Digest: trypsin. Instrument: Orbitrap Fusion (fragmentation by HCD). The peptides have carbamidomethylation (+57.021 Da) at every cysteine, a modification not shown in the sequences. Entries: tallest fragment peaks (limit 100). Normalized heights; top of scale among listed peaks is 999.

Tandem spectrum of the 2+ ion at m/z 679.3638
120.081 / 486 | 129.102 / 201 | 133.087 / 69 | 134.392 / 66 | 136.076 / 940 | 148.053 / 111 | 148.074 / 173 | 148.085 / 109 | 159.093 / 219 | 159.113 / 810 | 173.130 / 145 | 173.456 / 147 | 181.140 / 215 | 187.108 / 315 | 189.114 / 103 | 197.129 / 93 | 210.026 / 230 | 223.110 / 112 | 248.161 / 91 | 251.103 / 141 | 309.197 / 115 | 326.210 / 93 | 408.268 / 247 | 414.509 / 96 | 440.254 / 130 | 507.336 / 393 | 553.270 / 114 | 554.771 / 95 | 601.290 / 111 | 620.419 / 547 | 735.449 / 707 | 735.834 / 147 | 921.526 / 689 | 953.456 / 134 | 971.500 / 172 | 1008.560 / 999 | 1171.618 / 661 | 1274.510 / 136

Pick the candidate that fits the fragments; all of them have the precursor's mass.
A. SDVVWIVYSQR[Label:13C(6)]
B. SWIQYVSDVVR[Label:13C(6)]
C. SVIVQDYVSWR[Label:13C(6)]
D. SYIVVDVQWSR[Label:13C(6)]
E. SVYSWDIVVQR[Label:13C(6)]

SVYSWDIVVQR[Label:13C(6)], candidate E.

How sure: secure
Ions assigned:
136.076 → immonium Y
159.093 → immonium W
159.113 → a2
181.140 → y1
187.108 → b2
223.110 → int(YS-CO)
251.103 → int(YS)
309.197 → y2
408.268 → y3
507.336 → y4
620.419 → y5
735.449 → y6
921.526 → y7
1008.560 → y8
1171.618 → y9